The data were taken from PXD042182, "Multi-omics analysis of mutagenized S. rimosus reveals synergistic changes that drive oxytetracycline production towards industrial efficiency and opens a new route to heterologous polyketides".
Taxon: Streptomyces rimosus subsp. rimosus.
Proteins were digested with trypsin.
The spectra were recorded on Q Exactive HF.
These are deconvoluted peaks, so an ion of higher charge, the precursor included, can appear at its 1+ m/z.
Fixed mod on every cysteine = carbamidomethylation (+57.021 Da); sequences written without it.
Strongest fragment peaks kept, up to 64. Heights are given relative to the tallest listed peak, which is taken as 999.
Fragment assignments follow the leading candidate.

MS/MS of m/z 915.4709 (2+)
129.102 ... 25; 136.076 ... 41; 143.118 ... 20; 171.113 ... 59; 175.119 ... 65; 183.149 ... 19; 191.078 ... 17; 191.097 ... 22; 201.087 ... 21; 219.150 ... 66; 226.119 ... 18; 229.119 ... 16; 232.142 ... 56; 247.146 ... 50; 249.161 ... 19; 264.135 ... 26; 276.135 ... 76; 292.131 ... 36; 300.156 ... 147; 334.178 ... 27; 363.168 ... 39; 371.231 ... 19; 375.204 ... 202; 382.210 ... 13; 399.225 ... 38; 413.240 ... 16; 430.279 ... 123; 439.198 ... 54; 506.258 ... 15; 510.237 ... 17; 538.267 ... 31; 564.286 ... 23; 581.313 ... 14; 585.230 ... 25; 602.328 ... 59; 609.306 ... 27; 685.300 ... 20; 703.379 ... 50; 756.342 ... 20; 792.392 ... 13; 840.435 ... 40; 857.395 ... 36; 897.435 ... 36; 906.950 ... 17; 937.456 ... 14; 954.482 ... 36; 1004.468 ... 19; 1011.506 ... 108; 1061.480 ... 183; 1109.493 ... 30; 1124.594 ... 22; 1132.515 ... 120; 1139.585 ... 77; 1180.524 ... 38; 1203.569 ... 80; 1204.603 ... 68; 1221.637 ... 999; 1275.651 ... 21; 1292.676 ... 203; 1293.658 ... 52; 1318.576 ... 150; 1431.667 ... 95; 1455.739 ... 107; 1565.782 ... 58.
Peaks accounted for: 136.076 [immonium Y], 143.118 [int(IG-CO)], 171.113 [int(IG)], 175.119 [y1], 219.150 [a2], 247.146 [b2], 264.135 [int(QY-CO)], 276.135 [int(FQ)], 292.131 [int(QY)], 363.168 [int(QYA)], 375.204 [b3], 382.210 [int(PIGN)], 430.279 [y4], 439.198 [int(FQY)], 506.258 [y10++], 510.237 [int(FQYA)], 538.267 [b4], 564.286 [b10++], 581.313 [a5], 602.328 [y6], 609.306 [b5], 703.379 [y7], 840.435 [y8], 906.950 [p-NH3++], 937.456 [y9-NH3], 954.482 [y9], 1011.506 [y10], 1124.594 [y11], 1204.603 [y12-NH3], 1221.637 [y12], 1275.651 [y13-NH3], 1292.676 [y13], 1455.739 [y14], 1565.782 [y15-H2O]
Plausible peptides: {"VFQYAPIGNHTGDAALR": "99%"}
Formula: C82H124N24O24
Precursor error: +2.8 ppm
Bond coverage: 12 of 16
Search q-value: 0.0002
Protein: 2-aminoadipate transaminase (lysN4, A0ABY3ZFU1)
Protein positions: 34-50
Measured neutral mass: 1828.927 Da
Order taken from the database: V1-F2, G12-D13, A14-L16